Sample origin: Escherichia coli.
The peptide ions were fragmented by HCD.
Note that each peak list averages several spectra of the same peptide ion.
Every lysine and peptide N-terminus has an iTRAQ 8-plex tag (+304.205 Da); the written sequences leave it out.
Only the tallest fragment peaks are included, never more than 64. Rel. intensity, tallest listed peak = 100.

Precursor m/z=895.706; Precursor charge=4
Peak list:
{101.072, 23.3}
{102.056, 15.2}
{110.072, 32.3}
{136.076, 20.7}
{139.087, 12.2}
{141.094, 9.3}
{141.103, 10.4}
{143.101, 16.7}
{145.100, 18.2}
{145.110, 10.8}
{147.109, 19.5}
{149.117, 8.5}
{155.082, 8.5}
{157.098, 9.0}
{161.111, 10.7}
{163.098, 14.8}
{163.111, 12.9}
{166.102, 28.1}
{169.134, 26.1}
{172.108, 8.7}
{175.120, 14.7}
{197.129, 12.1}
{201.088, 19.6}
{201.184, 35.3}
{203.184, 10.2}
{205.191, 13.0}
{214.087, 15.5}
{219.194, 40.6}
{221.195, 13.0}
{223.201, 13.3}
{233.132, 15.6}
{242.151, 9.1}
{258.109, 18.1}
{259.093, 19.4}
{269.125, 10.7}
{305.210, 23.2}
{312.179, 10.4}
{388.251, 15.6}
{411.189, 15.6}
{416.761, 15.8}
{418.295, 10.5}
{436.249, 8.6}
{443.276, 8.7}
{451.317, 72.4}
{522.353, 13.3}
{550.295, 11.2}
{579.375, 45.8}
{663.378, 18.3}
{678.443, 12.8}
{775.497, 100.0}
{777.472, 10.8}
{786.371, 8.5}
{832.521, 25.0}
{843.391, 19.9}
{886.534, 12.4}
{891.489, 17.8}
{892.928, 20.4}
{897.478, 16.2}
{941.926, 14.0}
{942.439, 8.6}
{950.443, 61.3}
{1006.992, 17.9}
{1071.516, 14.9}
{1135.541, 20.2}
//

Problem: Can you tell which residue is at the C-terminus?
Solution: Lysine, K.

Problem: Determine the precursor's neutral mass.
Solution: Result 3578.795 Da; calc: (m/z − 1.00728) × 4.

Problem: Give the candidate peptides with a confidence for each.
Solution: MNIIN(+0.98)GGEHADNNVDIQEFM(+15.99)IQPVGAK [almost certain]

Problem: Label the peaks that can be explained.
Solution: 101.072: imm. Q | 102.056: imm. E | 110.072: imm. H | 157.098: int VG | 169.134: int PV-CO | 197.129: int PV | 242.151: int IQ | 258.109: int QE | 305.210: whole tag | 388.251: y5²⁺ | 436.249: b1 | 451.317: y1 | 522.353: y2 | 550.295: b2 | 579.375: y3 | 663.378: b3 | 678.443: y4 | 775.497: y5 | 786.371: b12²⁺ | 843.391: b13²⁺ | 886.534: y6-NH3 | 891.489: b5 | 892.928: b14²⁺ | 941.926: b15-NH3²⁺ | 942.439: b15-NH3²⁺ M+1 | 950.443: b15²⁺ | 1006.992: b16²⁺ | 1135.541: b18²⁺

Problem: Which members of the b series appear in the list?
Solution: b1, b2, b3, b5, b12, b13, b14, b15, b16 and b18.

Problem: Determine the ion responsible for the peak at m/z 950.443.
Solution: The peak at m/z 950.443 is the ion b15²⁺, which here means the first 15 residues (MNIINGGEHADNNVD), charge 2+.